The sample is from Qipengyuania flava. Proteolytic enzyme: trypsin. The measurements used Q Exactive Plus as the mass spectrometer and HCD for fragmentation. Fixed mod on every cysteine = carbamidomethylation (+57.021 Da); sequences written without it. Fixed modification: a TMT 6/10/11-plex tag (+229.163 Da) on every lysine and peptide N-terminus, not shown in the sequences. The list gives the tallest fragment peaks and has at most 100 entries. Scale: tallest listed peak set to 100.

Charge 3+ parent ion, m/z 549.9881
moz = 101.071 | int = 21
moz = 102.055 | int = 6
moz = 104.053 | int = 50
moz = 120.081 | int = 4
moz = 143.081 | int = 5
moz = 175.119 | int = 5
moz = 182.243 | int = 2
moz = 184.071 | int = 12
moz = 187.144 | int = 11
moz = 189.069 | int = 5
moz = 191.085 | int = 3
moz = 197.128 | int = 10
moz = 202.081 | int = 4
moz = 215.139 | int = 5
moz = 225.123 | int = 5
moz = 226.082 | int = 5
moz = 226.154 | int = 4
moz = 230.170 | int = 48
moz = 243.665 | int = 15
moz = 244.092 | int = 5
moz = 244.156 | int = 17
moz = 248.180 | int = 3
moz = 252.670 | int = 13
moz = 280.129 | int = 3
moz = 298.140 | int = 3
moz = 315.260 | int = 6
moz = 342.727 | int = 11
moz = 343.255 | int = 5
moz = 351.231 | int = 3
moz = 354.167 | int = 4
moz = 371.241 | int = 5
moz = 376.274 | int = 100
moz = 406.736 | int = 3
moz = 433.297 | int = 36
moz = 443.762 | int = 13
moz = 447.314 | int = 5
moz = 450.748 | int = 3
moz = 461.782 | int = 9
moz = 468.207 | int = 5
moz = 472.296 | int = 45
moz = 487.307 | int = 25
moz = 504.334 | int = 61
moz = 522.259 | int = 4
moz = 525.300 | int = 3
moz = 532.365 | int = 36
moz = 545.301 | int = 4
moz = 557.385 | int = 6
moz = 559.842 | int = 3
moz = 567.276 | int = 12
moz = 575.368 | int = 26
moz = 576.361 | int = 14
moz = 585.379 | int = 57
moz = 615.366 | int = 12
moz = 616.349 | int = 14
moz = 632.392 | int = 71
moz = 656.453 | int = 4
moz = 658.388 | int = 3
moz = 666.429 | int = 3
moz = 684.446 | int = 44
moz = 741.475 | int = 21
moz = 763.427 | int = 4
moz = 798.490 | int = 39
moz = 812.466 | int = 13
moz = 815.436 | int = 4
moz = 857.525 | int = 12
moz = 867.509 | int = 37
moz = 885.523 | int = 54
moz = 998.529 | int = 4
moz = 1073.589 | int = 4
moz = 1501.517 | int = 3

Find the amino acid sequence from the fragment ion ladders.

The 3+ precursor ion, m/z 549.9881, has neutral mass 1646.942 Da.

y series, reading in from the C-terminus, initial value water plus a proton (19.018):
y1 376.274: +357.256 = K(+229.16)
y2 504.334: +128.060 = Q
y3 575.368: +71.034 = A
y4 632.392: +57.024 = G
y5 763.427: +131.035 = M
The whole peptide (MH+) lies 884.52 above the last y ion, matching a stretch that the mass alone does not identify

For the b series, read from the N-terminus and start from a proton (1.007):
b1 343.255: +342.248 = L/I with the terminal +229.16
b2 472.296: +129.041 = E
b3 585.379: +113.083 = L/I
b4 684.446: +99.067 = V
b5 741.475: +57.029 = G
b6 798.490: +57.015 = G
b7 885.523: +87.033 = S
b9 1073.589: +188.066 = a gap consistent with G + M, or S + T
From the last b ion up to MH+ less water: 556.35 = a stretch that the mass alone does not identify

The peptide that matches is IEIVGGSMGAQK, with a calculated mass of 1646.943 Da. These steps cannot tell L from I.

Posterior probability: 0.99
Ion assignments: 101.071 (immonium Q); 102.055 (immonium E); 104.053 (immonium M); 184.071 (internal-GGS-H2O); 189.069 (internal-MG); 202.081 (internal-GGS); 230.170 (intact tag); 244.156 (y2-NH3++); 252.670 (y2++); 315.260 (a1); 343.255 (b1); 376.274 (y1); 472.296 (b2); 487.307 (y2-NH3); 504.334 (y2); 557.385 (a3); 575.368 (y3); 585.379 (b3); 615.366 (y4-NH3); 632.392 (y4); 656.453 (a4); 684.446 (b4); 741.475 (b5); 763.427 (y5); 798.490 (b6); 857.525 (a7); 867.509 (b7-H2O); 885.523 (b7); 1073.589 (b9)